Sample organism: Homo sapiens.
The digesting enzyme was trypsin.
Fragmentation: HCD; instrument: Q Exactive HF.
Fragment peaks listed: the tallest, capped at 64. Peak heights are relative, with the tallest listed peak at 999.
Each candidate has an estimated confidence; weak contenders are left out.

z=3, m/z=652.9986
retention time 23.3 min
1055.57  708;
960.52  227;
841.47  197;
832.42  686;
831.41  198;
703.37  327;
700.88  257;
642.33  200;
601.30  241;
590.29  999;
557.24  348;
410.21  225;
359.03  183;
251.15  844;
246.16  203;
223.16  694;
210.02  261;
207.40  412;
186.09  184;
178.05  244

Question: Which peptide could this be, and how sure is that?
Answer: (pyro)-QLANM(ox)VNNLKEISQEAR
How sure: confident

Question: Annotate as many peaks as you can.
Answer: 246.16 [y2 +AR]; 590.29 [y5 +SQE]; 703.37 [y6 +I]; 832.42 [y7 +E]; 960.52 [y8 +K]; 700.88 [y12 2+]; 831.41 [y14 2+ +NM(ox)]; 410.21 [b4]; 557.24 [b5 +M(ox)]; 186.09 [int AN]